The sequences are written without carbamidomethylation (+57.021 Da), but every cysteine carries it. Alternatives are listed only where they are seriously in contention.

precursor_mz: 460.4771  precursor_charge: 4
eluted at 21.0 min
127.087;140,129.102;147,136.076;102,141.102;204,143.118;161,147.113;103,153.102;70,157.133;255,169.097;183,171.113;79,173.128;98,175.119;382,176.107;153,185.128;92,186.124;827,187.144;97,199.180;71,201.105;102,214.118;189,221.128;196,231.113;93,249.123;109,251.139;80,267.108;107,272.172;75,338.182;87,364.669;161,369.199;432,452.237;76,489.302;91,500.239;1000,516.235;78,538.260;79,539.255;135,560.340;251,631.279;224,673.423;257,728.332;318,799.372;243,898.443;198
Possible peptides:
* NVVASLHEFNPMMGHR, good
PTMs: none
Molecular formula: C79H123N25O22S2
Calculated mass: 1837.8716 Da
Precursor mass error: +4.2 ppm
Share of listed intensity explained: 51%
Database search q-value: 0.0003
Order not shown by the fragments: N1-V2, V3-N10, G14-H15
Assignments: 500.239 y4, 186.124 a2, 369.199 y3, 175.119 y1, 728.332 y6, 631.279 y5, 214.118 b2, 364.669 y6^2+, 143.118 internal VA-CO, 267.108 internal HE, 338.182 internal SLH, 171.113 internal VA

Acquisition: Proteolysis was carried out with trypsin. The instrument in this experiment was Q Exactive; ions were fragmented by HCD.